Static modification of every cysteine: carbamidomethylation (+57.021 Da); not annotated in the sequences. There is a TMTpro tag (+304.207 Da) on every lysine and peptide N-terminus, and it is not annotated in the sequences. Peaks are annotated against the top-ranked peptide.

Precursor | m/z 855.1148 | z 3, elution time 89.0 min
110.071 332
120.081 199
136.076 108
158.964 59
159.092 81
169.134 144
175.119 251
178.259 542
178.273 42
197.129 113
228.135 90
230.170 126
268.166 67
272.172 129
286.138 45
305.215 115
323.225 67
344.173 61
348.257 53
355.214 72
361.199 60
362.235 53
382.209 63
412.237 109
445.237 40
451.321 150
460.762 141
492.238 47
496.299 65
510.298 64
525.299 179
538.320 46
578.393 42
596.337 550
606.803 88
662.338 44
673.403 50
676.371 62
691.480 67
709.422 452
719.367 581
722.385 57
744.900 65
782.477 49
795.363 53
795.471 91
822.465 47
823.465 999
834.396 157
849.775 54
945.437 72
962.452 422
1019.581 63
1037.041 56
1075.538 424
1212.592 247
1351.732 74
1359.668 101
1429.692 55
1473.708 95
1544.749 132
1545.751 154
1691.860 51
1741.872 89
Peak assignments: b5 at 823.465, y6 at 719.367, b3 at 596.337, b4 at 709.422, y9 at 1075.538, y8 at 962.452, Imm-H at 110.071, y1 at 175.119, y10 at 1212.592, Imm-F at 120.081, b2 at 525.299, y7 at 834.396, y13 isotope at 1545.751, int PV-28 at 169.134, y13 at 1544.749, whole tag at 305.215, int PV at 197.129, Imm-Y at 136.076, y11 at 1359.668, y12 at 1473.708, a5 at 795.471, int LN at 228.135, y10(2+) at 606.803, Imm-W at 159.092, b10 at 1351.732, y8-17 at 945.437, int PVA at 268.166, b11(2+) at 744.900, b7 at 1019.581, int NPVA at 382.209, y2-17 at 344.173, y2 at 361.199, b1 at 362.235, y3 at 492.238, y5 at 662.338
Top candidate: GYALNPVANFHLQN[+0.9840]GAVMWR
Conf.: 99%
Other candidates: n/a
Modified residues: deamidation on N14
Calculated mass: 2562.3126 Da
Bond coverage: 17 of 19
Taxon: Mus musculus

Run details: The sample is from Mus musculus. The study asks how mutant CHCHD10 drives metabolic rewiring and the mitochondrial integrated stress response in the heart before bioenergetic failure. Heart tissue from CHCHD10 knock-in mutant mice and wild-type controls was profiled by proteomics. Sample details: material: heart. The proteins underwent trypsin digestion. The instrument in this experiment was Orbitrap Fusion Lumos; ions were fragmented by HCD.